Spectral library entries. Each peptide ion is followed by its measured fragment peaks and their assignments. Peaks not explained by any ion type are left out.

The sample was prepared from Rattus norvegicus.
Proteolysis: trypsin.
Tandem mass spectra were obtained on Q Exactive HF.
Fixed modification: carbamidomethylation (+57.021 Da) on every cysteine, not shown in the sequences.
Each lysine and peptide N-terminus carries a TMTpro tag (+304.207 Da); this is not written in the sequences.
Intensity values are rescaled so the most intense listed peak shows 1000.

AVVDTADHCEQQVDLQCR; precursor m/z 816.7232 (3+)
-----
110.0712/1000 = imm. H
175.1189/135 = y1
305.2143/107 = whole tag
376.2515/162 = b1
463.2079/69 = y3
475.3199/161 = b2
574.3887/128 = b3
576.2916/467 = y4
689.4155/335 = b4
691.3189/260 = y5
790.3824/217 = y6
790.4562/99 = b5
861.4999/87 = b6
918.4442/214 = y7
976.5274/599 = b7
1029.4827/115 = y8-17
1046.5040/270 = y8
1113.5861/149 = b8
1157.5323/60 = y9-18
1175.5466/361 = y9
1245.6207/127 = a9
1273.6168/109 = b9
1318.5533/78 = y10-17
1335.5782/370 = y10
1402.6603/159 = b10
1472.6328/168 = y11
1473.6372/180 = y11 iso1
1512.7029/56 = b11-18
1530.7198/216 = b11
1658.7795/156 = b12
-----
Reliability: almost certain, 99%

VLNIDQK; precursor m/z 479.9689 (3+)
-----
200.1394/43 = int. LN-28
201.1235/15 = int. ID-28
226.1635/19 = y1^2+
228.1344/53 = int. LN
229.1183/34 = int. ID
244.0929/23 = int. DQ
305.2146/179 = whole tag
376.2882/137 = a1
404.2830/678 = b1
451.3201/463 = y1
489.3721/20 = a2
517.3671/451 = b2
561.3722/26 = y2-18
562.3519/251 = y2-17
579.3787/227 = y2
603.4154/103 = a3
631.4105/1000 = b3
676.3961/39 = y3-18
677.3784/42 = y3-17
694.4059/241 = y3
716.4990/19 = a4
744.4946/43 = b4
807.4900/11 = y4
842.4940/17 = b5-17
859.5212/64 = b5
-----
Reliability: almost certain, 99%

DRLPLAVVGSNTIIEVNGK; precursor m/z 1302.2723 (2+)
-----
305.2145/17 = whole tag
420.2415/10 = b1
451.3201/27 = y1
508.3415/51 = y2
576.3425/20 = b2
622.3845/74 = y3
661.4318/11 = a3
672.3997/11 = b3-17
689.4268/15 = b3
721.4532/46 = y4
850.4951/51 = y5
963.5797/38 = y6
970.6008/11 = b6
1041.6750/14 = a7
1069.6694/18 = b7
1140.7440/15 = a8
1168.7383/27 = b8
1426.8345/17 = b11
1435.8077/19 = y11
1499.8864/12 = a12
1509.8704/11 = b12-18
1527.8820/40 = b12
1534.8755/12 = y12
1612.9711/26 = a13
1640.9662/39 = b13
1726.0563/25 = a14
1754.0507/43 = b14
1855.0994/18 = a15
1883.0916/84 = b15
1954.1641/12 = a16
1982.1616/27 = b16
2028.1909/11 = y17
2096.2036/23 = b17
2184.3047/60 = y18
2603.5386/1000 = precursor
-----
Reliability: almost certain, 99%

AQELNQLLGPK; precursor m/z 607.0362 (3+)
-----
155.0816/35 = int. GP
228.1344/67 = int. LN
243.1089/117 = int. NQ
305.2148/85 = whole tag
356.1930/46 = int. LNQ
376.2517/146 = b1
451.3202/264 = y1
504.3105/223 = b2
548.3732/705 = y2
587.3843/26 = y3-18
605.3588/43 = a3
605.3948/829 = y3
616.3264/36 = b3-17
633.3530/1000 = b3
718.4805/339 = y4
728.4235/21 = b4-18
746.4371/642 = b4
831.5618/51 = y5
860.4797/410 = b5
960.5431/35 = a6
971.5121/84 = b6-17
988.5388/680 = b6
1084.5966/52 = b7-17
1101.6234/120 = b7
-----
Reliability: almost certain, 99%

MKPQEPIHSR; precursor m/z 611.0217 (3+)
-----
110.0713/270 = imm. H
175.1191/98 = y1
262.1512/33 = y2
305.2147/103 = whole tag
382.1845/47 = y3-17
399.2104/37 = y3
436.2552/63 = b1
609.3472/231 = y5
708.4218/55 = b7-17^2+
776.4586/69 = b8-18^2+
840.5641/35 = a2
868.5572/100 = b2
946.4760/38 = y8-17
963.5012/341 = y8
1093.6696/34 = b4
1222.7120/99 = b5
1395.8051/84 = y9
1432.8479/68 = b7
1831.0526/1000 = precursor
-----
Reliability: almost certain, 99%